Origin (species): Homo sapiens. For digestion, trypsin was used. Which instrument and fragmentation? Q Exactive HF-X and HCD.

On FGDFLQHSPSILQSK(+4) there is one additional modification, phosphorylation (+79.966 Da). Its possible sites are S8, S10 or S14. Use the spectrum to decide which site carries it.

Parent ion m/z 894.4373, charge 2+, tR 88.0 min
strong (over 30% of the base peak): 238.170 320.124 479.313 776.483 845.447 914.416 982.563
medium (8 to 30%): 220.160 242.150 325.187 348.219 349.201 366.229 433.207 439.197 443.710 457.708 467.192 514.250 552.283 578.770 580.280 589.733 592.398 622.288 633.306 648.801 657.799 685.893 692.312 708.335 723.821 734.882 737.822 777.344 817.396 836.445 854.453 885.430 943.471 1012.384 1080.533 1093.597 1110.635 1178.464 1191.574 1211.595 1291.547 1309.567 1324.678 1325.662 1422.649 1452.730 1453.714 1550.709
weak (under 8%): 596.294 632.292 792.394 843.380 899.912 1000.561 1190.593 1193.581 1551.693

Judged by y7 at 776.483 and b8 at 1012.384, the fit is to S8 and not to S10. For y2 at 238.170, y4 at 479.313 and y7 at 776.483, S8 gives a match and placement on S14 gives none. The residue carrying it is S8: FGDFLQHS(ph)PSILQSK(+4).

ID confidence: 0.99
Peaks accounted for:
ion	m/z
y2-18	220.160
y2	238.170
internal LQ	242.150
b3	320.124
y3-18	348.219
y3-17	349.201
y3	366.229
internal GDFL	433.207
a4	439.197
b8-98^2+	457.708
b4	467.192
y4	479.313
a5	552.283
b5	580.280
b10-18^2+	589.733
y5	592.398
y10-17^2+	596.294
y12-98^2+	685.893
b6	708.335
y12^2+	734.882
y7	776.483
y13^2+	792.394
parent-98^2+	845.447
parent-18^2+	885.430
b8-98	914.416
y8	943.471
y9-98	982.563
b8	1012.384
y9	1080.533
y10-98	1110.635
b10-18	1178.464
y10-18	1190.593
y10-17	1191.574
b11-98	1211.595
b11-18	1291.547
b11	1309.567
b12-98	1324.678
b12	1422.649
b13-98	1452.730
b13	1550.709